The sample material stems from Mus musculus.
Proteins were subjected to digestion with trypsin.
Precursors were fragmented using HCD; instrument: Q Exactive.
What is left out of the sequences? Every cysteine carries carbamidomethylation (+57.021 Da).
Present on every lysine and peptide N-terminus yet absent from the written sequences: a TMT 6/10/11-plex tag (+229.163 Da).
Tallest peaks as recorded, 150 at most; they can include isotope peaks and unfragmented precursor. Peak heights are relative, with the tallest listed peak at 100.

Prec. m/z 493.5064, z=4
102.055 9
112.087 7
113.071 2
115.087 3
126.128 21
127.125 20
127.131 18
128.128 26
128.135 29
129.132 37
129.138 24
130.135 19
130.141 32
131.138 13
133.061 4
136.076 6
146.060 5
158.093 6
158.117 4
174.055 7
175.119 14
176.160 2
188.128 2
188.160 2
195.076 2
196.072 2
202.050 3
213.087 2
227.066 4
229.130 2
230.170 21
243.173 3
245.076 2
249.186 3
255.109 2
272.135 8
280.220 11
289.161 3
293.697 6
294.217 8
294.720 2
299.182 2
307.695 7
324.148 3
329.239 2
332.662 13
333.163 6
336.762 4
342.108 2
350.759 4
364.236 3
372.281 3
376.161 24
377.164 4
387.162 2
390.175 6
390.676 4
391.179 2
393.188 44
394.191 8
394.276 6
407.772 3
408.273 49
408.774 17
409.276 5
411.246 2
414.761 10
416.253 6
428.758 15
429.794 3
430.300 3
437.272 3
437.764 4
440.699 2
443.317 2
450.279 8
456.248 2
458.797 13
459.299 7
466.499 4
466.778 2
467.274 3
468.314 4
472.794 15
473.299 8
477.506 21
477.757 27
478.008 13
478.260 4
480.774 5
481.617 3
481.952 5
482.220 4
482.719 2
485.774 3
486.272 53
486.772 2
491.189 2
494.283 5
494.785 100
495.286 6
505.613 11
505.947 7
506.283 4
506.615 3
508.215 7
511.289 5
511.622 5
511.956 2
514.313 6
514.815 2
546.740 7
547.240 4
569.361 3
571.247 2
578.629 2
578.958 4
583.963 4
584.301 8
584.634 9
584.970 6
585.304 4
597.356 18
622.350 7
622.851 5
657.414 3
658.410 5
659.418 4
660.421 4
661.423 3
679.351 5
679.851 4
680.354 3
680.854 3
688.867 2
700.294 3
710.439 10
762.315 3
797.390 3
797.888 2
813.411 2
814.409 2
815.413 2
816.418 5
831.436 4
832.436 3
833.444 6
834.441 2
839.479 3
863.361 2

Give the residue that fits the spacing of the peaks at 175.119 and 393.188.
Peak-to-peak difference 218.069; matches tryptophan (W) with dioxidation, residue mass 218.069.

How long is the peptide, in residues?
A total of 11 residues.

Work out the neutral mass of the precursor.
M = (m/z − 1.00728) × 4 = 1969.996 Da.

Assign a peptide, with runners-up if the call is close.
KLDEM[+15.9949]TDRDW[+31.9898]R
P(correct): 90%

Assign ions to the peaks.
102.055 -> Imm-E; 112.087 -> Imm-R-NH3; 126.128 -> tag reporter; 127.125 -> tag reporter; 127.131 -> tag reporter; 128.128 -> tag reporter; 128.135 -> tag reporter; 129.132 -> tag reporter; 129.138 -> tag reporter; 130.135 -> tag reporter; 130.141 -> tag reporter; 131.138 -> tag reporter; 158.093 -> y1-NH3; 175.119 -> y1; 230.170 -> whole tag; 294.217 -> b1^2; 294.720 -> b1^2 13C; 324.148 -> y4-NH3^2; 332.662 -> y4^2; 333.163 -> y4^2 13C; 350.759 -> b2^2; 376.161 -> y2-NH3; 377.164 -> y2-NH3 13C; 387.162 -> int DRD; 390.175 -> y5^2; 390.676 -> y5^2 13C; 391.179 -> y5^2 13C2; 393.188 -> y2; 394.191 -> y2 13C; 408.273 -> b3^2; 408.774 -> b3^2 13C; 409.276 -> b3^2 13C2; 440.699 -> y6^2; 472.794 -> b4^2; 473.299 -> b4^2 13C; 477.506 -> p-CH4SO^4; 477.757 -> p-CH4SO^4 13C; 478.008 -> p-CH4SO^4 13C2; 478.260 -> p-CH4SO^4 13C3; 491.189 -> y3-NH3; 508.215 -> y3; 762.315 -> y5-NH3; 863.361 -> y6-NH3

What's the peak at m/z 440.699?
Ion y6^2 is the peak at m/z 440.699: the last 6 residues (TDRDWR), charge 2+.

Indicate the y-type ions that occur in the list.
y1, y2, y3, y4, y5 and y6.